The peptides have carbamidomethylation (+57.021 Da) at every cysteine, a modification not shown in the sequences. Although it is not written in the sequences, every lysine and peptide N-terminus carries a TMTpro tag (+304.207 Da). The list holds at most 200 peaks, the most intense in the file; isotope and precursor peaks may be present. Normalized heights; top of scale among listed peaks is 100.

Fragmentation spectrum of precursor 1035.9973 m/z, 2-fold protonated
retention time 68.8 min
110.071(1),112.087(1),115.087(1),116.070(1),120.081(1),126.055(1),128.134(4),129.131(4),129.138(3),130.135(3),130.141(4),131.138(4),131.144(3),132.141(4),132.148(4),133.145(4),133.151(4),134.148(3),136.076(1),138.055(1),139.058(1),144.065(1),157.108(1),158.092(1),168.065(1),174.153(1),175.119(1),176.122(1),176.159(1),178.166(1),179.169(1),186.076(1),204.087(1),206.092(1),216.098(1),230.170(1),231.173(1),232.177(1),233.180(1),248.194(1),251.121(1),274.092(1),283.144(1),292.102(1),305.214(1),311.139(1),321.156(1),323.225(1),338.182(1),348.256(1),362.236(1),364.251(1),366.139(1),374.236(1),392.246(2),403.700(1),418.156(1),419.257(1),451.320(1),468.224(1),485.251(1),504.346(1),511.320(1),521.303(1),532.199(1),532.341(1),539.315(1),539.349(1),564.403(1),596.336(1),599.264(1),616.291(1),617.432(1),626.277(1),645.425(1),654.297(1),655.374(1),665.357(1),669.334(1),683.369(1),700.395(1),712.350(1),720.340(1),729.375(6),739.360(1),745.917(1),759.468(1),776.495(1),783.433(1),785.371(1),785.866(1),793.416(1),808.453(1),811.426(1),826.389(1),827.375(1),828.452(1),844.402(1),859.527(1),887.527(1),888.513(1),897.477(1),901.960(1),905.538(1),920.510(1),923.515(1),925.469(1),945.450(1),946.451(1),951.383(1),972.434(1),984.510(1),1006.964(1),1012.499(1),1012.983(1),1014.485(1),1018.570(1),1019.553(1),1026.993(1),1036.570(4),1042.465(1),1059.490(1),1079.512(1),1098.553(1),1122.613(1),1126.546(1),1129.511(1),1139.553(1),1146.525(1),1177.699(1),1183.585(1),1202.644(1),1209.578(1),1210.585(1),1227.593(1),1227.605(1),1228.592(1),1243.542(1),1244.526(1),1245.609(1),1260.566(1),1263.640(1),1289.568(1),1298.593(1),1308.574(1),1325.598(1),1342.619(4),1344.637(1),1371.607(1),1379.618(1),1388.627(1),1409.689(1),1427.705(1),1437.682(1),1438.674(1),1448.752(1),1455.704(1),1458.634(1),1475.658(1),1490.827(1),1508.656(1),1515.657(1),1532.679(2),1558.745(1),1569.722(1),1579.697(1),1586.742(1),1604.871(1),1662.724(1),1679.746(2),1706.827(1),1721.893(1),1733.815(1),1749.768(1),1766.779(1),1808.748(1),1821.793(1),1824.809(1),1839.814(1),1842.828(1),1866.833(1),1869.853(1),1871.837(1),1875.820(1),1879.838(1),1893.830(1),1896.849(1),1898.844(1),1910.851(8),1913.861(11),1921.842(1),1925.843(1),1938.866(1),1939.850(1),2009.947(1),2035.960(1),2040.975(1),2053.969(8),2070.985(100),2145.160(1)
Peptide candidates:
1. SFGSQNSNTDIMFYR, highly likely
Calculated mass: 2069.9801 Da
Mass error: -0.0 ppm
Explained intensity: 78%
Cleavages seen: 14 of 14
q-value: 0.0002
Species: Rattus norvegicus
Observed mass: 2069.980 Da
Stretches of unproven order: none
Peak assignments: 112.09 is R-NH3 immonium, 120.08 is F immonium, 128.13 is reporter ion, 129.13 is reporter ion, 129.14 is reporter ion, 130.14 is reporter ion, 130.14 is reporter ion, 131.14 is reporter ion, 131.14 is reporter ion, 132.14 is reporter ion, 132.15 is reporter ion, 133.15 is reporter ion, 133.15 is reporter ion, 134.15 is reporter ion, 136.08 is Y immonium, 157.11 is y1-H2O, 158.09 is y1-NH3, 175.12 is y1, 176.12 is y1 iso1, 305.21 is intact tag, 321.16 is y2-NH3, 338.18 is y2, 364.25 is a1, 392.25 is b1, 468.22 is y3-NH3, 485.25 is y3, 511.32 is a2, 521.30 is b2-H2O, 539.32 is b2, 596.34 is b3, 599.26 is y4-NH3, 616.29 is y4, 655.37 is a4, 665.36 is b4-H2O, 683.37 is b4, 712.35 is y5-NH3, 729.38 is y5, 783.43 is a5, 793.42 is b5-H2O, 811.43 is b5, 826.39 is y6-H2O, 827.38 is y6-NH3, 844.40 is y6, 897.48 is a6, 925.47 is b6, 945.45 is y7, 946.45 is y7 iso1, 984.51 is a7, 1012.50 is b7, 1026.99 is p-H2O²⁺, 1042.47 is y8-NH3, 1059.49 is y8, 1098.55 is a8, 1126.55 is b8, 1146.53 is y9, 1209.58 is b9-H2O, 1227.59 is b9, 1228.59 is b9 iso1, 1243.54 is y10-NH3, 1260.57 is y10, 1325.60 is b10-NH3, 1342.62 is b10, 1371.61 is y11-NH3, 1388.63 is y11, 1427.71 is a11, 1437.68 is b11-H2O, 1438.67 is b11-H2O iso1, 1455.70 is b11, 1458.63 is y12-NH3, 1475.66 is y12, 1515.66 is y13-NH3, 1532.68 is y13, 1558.75 is a12, 1569.72 is b12-NH3, 1586.74 is b12, 1662.72 is y14-NH3, 1679.75 is y14, 1733.82 is b13, 1879.84 is b14-NH3, 2070.99 is p

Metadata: Taxonomy: Rattus norvegicus. Experimental condition: material: hippocampus; time: aged (70 weeks old at start); tmt mix: ethanol gavage and water gavage rats; fraction: 4. Proteolytic enzyme: trypsin. The peptides were measured on Q Exactive HF.